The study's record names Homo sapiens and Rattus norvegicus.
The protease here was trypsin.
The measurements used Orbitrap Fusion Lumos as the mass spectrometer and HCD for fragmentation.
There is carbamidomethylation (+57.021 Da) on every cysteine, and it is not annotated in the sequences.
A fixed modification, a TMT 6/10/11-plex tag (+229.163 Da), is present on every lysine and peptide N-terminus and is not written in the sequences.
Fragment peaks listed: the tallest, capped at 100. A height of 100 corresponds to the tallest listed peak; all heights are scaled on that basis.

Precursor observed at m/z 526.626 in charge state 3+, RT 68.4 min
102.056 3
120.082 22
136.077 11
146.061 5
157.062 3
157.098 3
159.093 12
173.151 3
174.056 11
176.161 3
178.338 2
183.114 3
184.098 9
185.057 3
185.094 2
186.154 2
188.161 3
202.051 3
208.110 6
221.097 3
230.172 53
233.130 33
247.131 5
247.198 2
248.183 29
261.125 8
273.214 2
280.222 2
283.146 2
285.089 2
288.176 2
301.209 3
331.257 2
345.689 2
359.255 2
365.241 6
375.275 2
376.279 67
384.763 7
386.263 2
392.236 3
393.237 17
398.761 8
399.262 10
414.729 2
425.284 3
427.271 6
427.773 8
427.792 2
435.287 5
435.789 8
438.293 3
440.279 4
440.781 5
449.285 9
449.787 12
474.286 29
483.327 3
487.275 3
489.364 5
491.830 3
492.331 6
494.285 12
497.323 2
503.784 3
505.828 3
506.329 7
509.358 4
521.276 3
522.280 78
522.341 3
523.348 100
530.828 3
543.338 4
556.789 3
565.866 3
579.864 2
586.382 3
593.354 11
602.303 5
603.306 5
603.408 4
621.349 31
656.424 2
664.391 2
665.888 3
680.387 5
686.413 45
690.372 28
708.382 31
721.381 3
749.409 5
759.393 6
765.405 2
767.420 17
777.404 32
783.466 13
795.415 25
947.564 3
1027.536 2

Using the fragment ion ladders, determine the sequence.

Taking the precursor at m/z 526.626 with its charge of 3+, we get a neutral mass of 1576.856 Da.

y series from the C-terminal end, starting value H2O + H+ (19.018):
y1 376.279: +357.261 = K(+229.16)
y2 523.348: +147.069 = F
y3 686.413: +163.065 = Y
y4 783.466: +97.053 = P
Intact peptide (MH+) less the final y ion: 794.40 = residues not identified by this step

b-ion series, N-terminus onward, starting at 1.007 (a proton):
b1 393.237: +392.230 = Y with the terminal +229.16
b2 522.280: +129.043 = E
b3 621.349: +99.069 = V
b4 708.382: +87.033 = S
b5 795.415: +87.033 = S

The spectrum is assigned to YEVSSPYFK, calculated mass 1576.854 Da.

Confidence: firm, 99%
Interpreted peaks:
- 376.279: y1
- 523.348: y2
- 686.413: y3
- 783.466: y4
- 392.236: y4++
- 393.237: b1
- 522.280: b2
- 621.349: b3
- 708.382: b4
- 795.415: b5
- 359.255: y1-NH3
- 690.372: b4-H2O
- 777.404: b5-H2O
- 365.241: a1
- 494.285: a2
- 593.354: a3
- 680.387: a4
- 767.420: a5
- 157.098: internal-SP-CO
- 185.094: internal-SP
- 233.130: internal-PY-CO
- 261.125: internal-PY
- 102.056: imm(E)
- 120.082: imm(F)
- 136.077: imm(Y)
- 230.172: tag ion